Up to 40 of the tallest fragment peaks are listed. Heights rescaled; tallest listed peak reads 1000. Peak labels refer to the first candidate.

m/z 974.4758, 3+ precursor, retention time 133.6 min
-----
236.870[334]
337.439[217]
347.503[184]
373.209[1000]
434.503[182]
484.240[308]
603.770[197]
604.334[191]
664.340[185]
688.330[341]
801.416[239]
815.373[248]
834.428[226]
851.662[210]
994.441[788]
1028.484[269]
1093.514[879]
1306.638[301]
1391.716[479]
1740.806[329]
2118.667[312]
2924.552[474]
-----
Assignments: 373.21 (y3), 834.43 (y6), 994.44 (y7), 1093.51 (y8), 1306.64 (y10), 688.33 (b7), 801.42 (b8), 484.24 (y4-NH3)
Assignment: GAVSLMEIPTTGETLDNVVC(cam)FWQPEK
Match probability: 90%
Could also be: none
Molecular formula: C129H201N31O42S2; Theoretical neutral mass: 2920.3987 Da; Precursor mass error: +2.4 ppm; Explained intensity: 52%; Backbone bonds with an ion: 7 of 25; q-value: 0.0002; Order not fixed by the main ion series: G1-E7, P9-D16, N17-V18, F21-Q23, P24-K26

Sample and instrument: Organism of origin: Salmonella enterica subsp. enterica serovar Typhimurium str. 14028S. Experimental condition: strain: 14028s (NCTC 12023); genotype: wild type; material: whole cell lysate; treatment: growth temperature 20 °C; medium: LB medium. Proteins were cut into peptides with trypsin. Recorded on Q Exactive.